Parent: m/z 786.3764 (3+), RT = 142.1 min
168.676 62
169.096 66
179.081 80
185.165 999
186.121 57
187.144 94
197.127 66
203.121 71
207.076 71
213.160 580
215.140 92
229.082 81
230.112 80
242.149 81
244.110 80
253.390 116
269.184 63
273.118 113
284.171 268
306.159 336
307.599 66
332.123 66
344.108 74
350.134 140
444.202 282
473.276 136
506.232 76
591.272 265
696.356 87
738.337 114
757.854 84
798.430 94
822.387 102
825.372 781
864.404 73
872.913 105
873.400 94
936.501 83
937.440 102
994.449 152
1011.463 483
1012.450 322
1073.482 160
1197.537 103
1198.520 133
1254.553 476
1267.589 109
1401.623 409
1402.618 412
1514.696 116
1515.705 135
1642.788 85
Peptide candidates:
  VLTGNETGALFGWWSFFC[+57.0215]HK, confident
Mods: carbamidomethylation on C18
Mass error: -1.1 ppm
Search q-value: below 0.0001
Taxon: Nematostella vectensis
Precursor neutral mass: 2356.107 Da
Explained peaks: 185.165 a2+; 187.144 internal LT-CO; 197.127 internal LT-H2O; 213.160 b2+; 215.140 internal LT; 230.112 internal TGA; 242.149 internal GAL; 244.110 internal GW; 273.118 internal TGN; 284.171 y2+; 444.202 y3+; 506.232 y7++; 591.272 y4+; 738.337 y5+; 757.854 y11++; 825.372 y6+; 1011.463 y7+; 1197.537 y8+; 1254.553 y9+; 1401.623 y10+; 1402.618 y10+ 13C; 1514.696 y11+; 1515.705 b14-NH3+; 1642.788 y13+

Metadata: Sample origin: Nematostella vectensis. Digestion: trypsin. MS2 spectra: HCD, acquired on Q Exactive.